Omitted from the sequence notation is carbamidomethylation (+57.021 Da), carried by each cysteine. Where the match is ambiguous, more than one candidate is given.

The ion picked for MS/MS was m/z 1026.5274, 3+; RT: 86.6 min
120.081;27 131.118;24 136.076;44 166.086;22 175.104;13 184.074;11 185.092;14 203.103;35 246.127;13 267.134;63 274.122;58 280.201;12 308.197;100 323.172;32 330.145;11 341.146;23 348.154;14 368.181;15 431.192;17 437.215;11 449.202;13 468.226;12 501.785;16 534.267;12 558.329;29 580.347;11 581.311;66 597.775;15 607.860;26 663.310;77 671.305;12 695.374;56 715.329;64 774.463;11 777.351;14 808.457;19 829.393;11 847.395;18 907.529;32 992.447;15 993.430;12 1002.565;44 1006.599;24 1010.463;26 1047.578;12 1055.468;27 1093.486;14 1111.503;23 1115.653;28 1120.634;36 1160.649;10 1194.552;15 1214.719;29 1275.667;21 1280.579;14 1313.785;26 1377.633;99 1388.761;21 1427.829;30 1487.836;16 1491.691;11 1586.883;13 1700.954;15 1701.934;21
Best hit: LCPPIPGQALLDLVVNPPQPNEPSYTTF
Posterior probability: 99%
Modifications: only the fixed ones; Calculated mass: 3076.5580 Da; Error: +0.8 ppm; Intensity explained: 54%; Neutral mass: 3076.560 Da; Specificity: one end was not made by the enzyme
Assignments: 120.081 -> imm(F), 136.076 -> imm(Y), 166.086 -> y1, 246.127 -> a2, 267.134 -> y2, 274.122 -> b2, 308.197 -> int(PPI), 323.172 -> int(PPQ), 330.145 -> int(PSY-H2O), 341.146 -> int(PNE), 348.154 -> int(PSY), 368.181 -> y3, 437.215 -> int(NPPQ), 449.202 -> int(PSYT), 468.226 -> b4, 534.267 -> int(PPQPN), 580.347 -> int(PGQALL), 581.311 -> b5, 663.310 -> int(PPQPNE), 715.329 -> y6, 1055.468 -> y9, 1160.649 -> b11, 1275.667 -> b12, 1280.579 -> y11, 1377.633 -> y12, 1388.761 -> b13, 1487.836 -> b14, 1700.954 -> b16

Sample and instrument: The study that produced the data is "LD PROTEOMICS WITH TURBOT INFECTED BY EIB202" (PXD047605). In terms of species, the sample is from Scophthalmus maximus. The sample: material: liver lipid droplets; time: 48 hours post-injection; treatment: PBS injection (control). Proteins were subjected to digestion with trypsin. Fragment spectra were generated by HCD and measured on Q Exactive HF.